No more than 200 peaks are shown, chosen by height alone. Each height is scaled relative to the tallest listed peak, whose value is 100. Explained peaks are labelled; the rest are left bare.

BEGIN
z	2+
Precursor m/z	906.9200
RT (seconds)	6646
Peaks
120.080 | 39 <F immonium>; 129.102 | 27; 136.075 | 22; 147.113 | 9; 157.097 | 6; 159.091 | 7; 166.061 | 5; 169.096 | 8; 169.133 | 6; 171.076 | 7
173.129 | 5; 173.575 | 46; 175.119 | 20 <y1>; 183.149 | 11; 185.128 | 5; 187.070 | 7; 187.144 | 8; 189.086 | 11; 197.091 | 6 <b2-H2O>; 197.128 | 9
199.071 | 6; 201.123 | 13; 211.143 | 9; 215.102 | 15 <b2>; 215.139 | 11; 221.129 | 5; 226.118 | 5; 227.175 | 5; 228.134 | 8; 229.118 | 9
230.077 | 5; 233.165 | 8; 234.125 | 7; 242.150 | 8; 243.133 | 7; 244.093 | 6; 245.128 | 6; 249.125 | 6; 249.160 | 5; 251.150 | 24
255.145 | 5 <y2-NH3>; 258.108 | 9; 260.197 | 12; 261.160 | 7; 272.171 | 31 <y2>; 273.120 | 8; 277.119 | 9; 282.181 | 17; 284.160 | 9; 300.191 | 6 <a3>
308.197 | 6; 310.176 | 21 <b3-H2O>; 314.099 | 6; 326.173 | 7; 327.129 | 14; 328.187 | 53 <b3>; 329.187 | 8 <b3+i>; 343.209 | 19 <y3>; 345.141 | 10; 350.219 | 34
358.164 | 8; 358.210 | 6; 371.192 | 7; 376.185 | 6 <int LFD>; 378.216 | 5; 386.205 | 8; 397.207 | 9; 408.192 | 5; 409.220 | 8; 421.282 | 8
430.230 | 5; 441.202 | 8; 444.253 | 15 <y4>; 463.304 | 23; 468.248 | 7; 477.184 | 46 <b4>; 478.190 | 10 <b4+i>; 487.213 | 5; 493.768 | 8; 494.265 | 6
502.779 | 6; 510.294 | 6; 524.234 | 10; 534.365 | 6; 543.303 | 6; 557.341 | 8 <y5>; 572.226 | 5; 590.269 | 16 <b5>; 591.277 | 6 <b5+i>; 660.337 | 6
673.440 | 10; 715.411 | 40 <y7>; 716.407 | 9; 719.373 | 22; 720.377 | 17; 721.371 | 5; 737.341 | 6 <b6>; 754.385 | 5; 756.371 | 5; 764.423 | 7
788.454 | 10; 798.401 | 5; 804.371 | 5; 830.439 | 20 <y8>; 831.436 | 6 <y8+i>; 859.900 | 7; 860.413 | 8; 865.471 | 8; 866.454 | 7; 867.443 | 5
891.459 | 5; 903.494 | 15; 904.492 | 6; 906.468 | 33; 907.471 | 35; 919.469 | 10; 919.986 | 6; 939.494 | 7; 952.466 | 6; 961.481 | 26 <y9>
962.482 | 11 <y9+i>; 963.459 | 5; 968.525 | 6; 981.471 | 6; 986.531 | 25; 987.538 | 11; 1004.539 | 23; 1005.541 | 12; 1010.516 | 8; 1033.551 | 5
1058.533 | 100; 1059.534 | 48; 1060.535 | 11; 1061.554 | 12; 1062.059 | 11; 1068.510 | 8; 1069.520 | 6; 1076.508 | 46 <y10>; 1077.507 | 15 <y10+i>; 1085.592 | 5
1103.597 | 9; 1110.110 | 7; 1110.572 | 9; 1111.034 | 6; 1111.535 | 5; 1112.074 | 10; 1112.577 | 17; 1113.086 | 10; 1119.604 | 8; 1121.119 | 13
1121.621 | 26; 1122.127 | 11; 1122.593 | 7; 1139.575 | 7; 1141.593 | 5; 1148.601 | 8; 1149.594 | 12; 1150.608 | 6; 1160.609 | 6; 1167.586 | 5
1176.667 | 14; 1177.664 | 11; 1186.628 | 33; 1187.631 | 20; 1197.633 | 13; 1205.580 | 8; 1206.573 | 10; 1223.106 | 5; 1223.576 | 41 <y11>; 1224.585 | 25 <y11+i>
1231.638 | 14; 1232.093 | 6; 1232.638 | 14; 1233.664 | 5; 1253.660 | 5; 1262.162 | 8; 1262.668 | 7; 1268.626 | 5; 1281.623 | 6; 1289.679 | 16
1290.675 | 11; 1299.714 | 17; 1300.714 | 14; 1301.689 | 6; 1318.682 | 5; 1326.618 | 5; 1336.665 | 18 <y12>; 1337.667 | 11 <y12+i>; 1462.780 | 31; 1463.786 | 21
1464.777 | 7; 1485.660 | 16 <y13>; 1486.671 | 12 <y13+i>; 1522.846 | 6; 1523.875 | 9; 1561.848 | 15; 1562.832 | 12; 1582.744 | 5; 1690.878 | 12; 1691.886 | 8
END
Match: [Acetyl]-ATLC[Methylthio]LFDMDGTLTAPR - 99%
Modified residues: acetylation on the N-terminus and methylthio (MMTS) blocking on C4
Elemental formula: C77H125N19O25S3
Calculated mass: 1811.8256 Da
Precursor error: -0.1 ppm
Residues the ladder does not order: A1-T2, G10-T11

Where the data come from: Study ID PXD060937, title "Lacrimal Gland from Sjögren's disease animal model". The sample under study is from Mus musculus. Lacrimal glands lysed in 8 M urea buffer, sonicated; 200 µg protein digested with trypsin/Lys-C on S-Trap; nanoLC (C18, 120 min gradient) on Orbitrap Fusion, DDA top-20 HCD, label-free quantitation. Recorded for this sample: material: lacrimal gland; strain: NOR/LtJ (NOD-derived); health: Sjögren's disease model (dry eye); time: 38 weeks of age; extract: urea lysate, S-Trap tryptic digest. Protease for the digest: trypsin. Instrument: Orbitrap Fusion ETD; fragmentation: HCD.